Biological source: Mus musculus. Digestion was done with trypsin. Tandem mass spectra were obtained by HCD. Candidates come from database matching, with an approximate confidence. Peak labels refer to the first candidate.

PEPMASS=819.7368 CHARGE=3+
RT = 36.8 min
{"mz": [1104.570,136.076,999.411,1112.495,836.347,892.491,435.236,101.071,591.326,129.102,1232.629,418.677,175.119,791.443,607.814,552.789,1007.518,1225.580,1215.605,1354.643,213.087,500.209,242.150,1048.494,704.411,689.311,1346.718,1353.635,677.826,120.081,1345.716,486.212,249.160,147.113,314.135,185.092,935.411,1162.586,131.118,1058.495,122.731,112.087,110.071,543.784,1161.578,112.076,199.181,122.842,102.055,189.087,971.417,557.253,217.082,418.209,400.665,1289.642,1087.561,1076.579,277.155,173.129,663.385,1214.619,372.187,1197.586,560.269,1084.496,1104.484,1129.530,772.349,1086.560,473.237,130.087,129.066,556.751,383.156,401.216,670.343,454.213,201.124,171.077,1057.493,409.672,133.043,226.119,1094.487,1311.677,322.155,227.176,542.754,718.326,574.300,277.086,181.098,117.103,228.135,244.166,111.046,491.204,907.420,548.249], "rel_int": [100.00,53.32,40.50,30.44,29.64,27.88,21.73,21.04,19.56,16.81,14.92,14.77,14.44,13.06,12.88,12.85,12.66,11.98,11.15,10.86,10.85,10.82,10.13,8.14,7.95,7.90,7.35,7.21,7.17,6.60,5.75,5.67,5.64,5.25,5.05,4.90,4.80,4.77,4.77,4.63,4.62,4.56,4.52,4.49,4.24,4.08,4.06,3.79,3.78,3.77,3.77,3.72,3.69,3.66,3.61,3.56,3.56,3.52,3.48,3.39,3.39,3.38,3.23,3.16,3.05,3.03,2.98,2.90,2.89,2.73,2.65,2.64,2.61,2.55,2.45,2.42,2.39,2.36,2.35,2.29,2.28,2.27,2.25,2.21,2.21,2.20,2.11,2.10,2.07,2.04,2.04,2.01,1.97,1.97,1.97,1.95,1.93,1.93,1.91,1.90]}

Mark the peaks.
175.119  y1+ +R
435.236  y3+ +PY
591.326  y4+ +K(+27.99)
704.411  y5+ +I
791.443  y6+ +S
892.491  y7+ +T
1007.518  y8+ +D
1104.570  y9+ +P
552.789  y9++
1232.629  y10+ +Q
1345.716  y11+ +I
372.187  b4+
473.237  b5+ +T
560.269  b6+ +S
689.311  b7+ +E
836.347  b8+ +M(+15.99)
418.677  b8++
999.411  b9+ +Y
500.209  b9++
1112.495  b10+ +L
556.751  b10++
1225.580  b11+ +I
1353.635  b12+ +Q
418.209  y3-NH3+
574.300  y4-NH3+
1086.560  y9-H2O+
543.784  y9-H2O++
1214.619  y10-H2O+
1215.605  y10-NH3+
607.814  y10-H2O++
226.119  b3-NH3+
772.349  b8-CH4SO+
409.672  b8-H2O++
935.411  b9-CH4SO+
491.204  b9-H2O++
1048.494  b10-CH4SO+
1094.487  b10-H2O+
1161.578  b11-CH4SO+
1289.642  b12-CH4SO+
971.417  a9+
1084.496  a10+
1197.586  a11+
171.077  int. TS-H2O
173.129  int. SI-CO
185.092  int. PD-CO
189.087  int. TS
199.181  int. LI-CO
201.124  int. SI
213.087  int. PD
217.082  int. SE
227.176  int. LI
242.150  int. IQ
249.160  int. YL-CO
277.086  int. EM(+15.99)
277.155  int. YL
314.135  int. PDT
670.343  int. PDTSIK(+27.99)
101.071  immonium Q
102.055  immonium E
112.087  immonium R-NH3
136.076  immonium Y
1087.561  y9-H2O+ isotope
1162.586  b11-CH4SO+ isotope
1346.718  y11+ isotope
1354.643  b12+ isotope

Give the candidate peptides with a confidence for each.
KGGETSEM(+15.99)YLIQPDTSIK(+27.99)PYR
Reliability: fairly high, 90%
Lower-ranked matches: n/a

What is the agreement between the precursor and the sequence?
m/z (calc) = 819.7371; error = -0.3 ppm.

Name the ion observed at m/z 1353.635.
The ion b12+ accounts for m/z 1353.635: the first 12 residues (KGGETSEMYLIQ), charge 1+.